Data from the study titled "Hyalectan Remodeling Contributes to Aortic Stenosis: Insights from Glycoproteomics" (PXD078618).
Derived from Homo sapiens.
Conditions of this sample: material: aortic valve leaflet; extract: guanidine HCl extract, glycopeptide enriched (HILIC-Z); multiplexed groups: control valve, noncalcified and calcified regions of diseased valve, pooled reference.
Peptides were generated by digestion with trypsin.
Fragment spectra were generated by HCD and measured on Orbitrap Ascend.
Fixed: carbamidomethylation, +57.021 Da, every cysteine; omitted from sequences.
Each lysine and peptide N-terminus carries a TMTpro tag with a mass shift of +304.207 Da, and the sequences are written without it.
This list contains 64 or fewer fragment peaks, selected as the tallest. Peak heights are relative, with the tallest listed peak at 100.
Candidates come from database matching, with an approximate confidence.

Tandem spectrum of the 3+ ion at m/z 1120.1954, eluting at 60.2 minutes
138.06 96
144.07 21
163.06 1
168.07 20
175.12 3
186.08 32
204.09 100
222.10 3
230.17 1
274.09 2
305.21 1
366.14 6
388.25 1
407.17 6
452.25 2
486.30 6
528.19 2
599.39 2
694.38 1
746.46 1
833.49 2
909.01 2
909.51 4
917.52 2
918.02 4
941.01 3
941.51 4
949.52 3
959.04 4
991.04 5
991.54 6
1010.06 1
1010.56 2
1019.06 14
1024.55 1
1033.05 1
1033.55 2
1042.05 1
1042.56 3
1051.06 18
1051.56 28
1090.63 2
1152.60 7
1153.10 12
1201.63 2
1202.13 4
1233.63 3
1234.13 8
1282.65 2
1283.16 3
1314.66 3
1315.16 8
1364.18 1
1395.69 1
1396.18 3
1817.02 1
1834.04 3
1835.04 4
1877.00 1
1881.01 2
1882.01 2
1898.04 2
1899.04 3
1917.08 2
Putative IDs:
1. M[+15.9949]IEN[+1460.5288]GSLSFLPTLR (confidence 90%)
Modifications: oxidation on M1 and an N-glycan of composition HexNAc4Hex4 on N4 | Formula: C134[13C]7H233N23[15N]2O65S | Explained intensity: 75% | Cleavages seen: 8 of 13 | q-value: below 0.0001 | Protein match: Biglycan (BGN, P21810) | Location: 267-280 | Protein's organism: Homo sapiens | Measured neutral mass: 3357.564 Da | Order taken from the database: I2-E3, G5-L7, P11-L13
Peak annotations:
138.06 96 ox HexNAc fragment
144.07 21 ox HexNAc fragment
163.06 1 n/a
168.07 20 ox HexNAc-2H2O
175.12 3 y1
186.08 32 ox HexNAc-H2O
204.09 100 ox HexNAc
222.10 3 n/a
230.17 1 n/a
274.09 2 n/a
305.21 1 intact tag
366.14 6 ox HexHexNAc
388.25 1 n/a
407.17 6 n/a
452.25 2 b1
486.30 6 y4
528.19 2 ox Hex2HexNAc
599.39 2 y5
694.38 1 b3
746.46 1 y6
833.49 2 y7
909.01 2 n/a
909.51 4 n/a
917.52 2 n/a
918.02 4 n/a
941.01 3 n/a
941.51 4 n/a
949.52 3 Y0^2
959.04 4 n/a
991.04 5 n/a
991.54 6 n/a
1010.06 1 n/a
1010.56 2 n/a
1019.06 14 n/a
1024.55 1 n/a
1033.05 1 n/a
1033.55 2 n/a
1042.05 1 n/a
1042.56 3 n/a
1051.06 18 Y1^2
1051.56 28 Y1^2 M+1
1090.63 2 y10
1152.60 7 n/a
1153.10 12 n/a
1201.63 2 n/a
1202.13 4 n/a
1233.63 3 Y3^2
1234.13 8 Y3^2 M+1
1282.65 2 n/a
1283.16 3 n/a
1314.66 3 Y4^2
1315.16 8 Y4^2 M+1
1364.18 1 n/a
1395.69 1 n/a
1396.18 3 n/a
1817.02 1 n/a
1834.04 3 n/a
1835.04 4 n/a
1877.00 1 n/a
1881.01 2 n/a
1882.01 2 n/a
1898.04 2 Y0
1899.04 3 Y0 M+1
1917.08 2 n/a